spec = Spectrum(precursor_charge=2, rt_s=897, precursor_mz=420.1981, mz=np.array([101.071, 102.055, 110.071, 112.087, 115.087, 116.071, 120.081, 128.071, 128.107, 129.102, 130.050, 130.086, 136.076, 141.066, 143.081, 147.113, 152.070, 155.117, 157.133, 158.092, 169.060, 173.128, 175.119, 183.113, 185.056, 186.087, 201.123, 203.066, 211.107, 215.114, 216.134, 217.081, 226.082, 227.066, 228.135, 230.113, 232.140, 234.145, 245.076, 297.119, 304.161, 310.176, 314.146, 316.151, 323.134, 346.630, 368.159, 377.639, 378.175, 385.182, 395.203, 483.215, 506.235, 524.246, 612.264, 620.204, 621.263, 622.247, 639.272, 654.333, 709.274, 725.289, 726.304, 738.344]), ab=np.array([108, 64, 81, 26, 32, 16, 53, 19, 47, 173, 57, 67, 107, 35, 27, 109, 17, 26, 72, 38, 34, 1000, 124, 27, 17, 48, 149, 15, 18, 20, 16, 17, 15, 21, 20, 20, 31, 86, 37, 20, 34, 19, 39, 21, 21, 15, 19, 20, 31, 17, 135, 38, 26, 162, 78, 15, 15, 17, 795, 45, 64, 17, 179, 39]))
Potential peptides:
#1 TVDEYGR - 99%
Modified residues: none
Calculated monoisotopic mass: 838.3821 Da
Share of listed intensity explained: 61%
Cleavages seen: 6 of 6
Protein: Small ribosomal subunit protein uS9c (AXG93_3437s1000, A0A176W0Q6)
Location: 157-163
Neutral mass: 838.382 Da
Residues whose order the peaks leave open: none
Identified fragments: y1 = 175.12, y2 = 232.14, y3 = 395.20, y4 = 524.25, y5 = 639.27, y6 = 738.34, b2 = 201.12, b3 = 316.15, y1-NH3 = 158.09, y2-NH3 = 215.11, y3-NH3 = 378.18, y4-H2O = 506.24, y5-H2O = 621.26, y5-NH3 = 622.25, b2-H2O = 183.11, a2 = 173.13, internal DE-CO = 217.08, internal DE-H2O = 227.07, internal DE = 245.08, immonium E = 102.06, immonium R-NH3 = 112.09, immonium Y = 136.08

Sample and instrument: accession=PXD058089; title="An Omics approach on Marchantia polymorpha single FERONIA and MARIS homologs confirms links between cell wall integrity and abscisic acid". Source organism: Marchantia polymorpha. Digestion: trypsin. Instrument: Q Exactive Plus; fragmentation: HCD.